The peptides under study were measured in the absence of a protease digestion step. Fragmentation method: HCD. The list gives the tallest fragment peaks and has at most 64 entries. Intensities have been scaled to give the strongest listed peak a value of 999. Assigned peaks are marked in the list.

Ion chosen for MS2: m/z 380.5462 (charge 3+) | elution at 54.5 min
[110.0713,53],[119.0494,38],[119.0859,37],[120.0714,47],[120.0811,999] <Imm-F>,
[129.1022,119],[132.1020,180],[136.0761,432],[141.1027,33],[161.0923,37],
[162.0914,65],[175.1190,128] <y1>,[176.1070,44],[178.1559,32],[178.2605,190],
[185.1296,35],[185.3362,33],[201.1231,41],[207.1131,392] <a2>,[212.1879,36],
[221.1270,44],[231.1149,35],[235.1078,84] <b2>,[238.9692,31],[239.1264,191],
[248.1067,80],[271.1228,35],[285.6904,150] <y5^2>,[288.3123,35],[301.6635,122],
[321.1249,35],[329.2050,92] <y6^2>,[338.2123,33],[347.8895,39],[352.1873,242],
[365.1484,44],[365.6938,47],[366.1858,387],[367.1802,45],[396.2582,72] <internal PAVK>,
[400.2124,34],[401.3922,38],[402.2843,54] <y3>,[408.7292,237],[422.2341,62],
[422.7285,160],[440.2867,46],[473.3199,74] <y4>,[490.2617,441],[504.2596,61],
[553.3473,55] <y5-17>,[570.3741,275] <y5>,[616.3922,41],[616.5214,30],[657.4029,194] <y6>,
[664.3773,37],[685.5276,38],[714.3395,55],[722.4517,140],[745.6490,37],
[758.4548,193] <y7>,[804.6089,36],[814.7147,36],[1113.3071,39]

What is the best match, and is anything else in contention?
1. FSFTSPAVKR	99%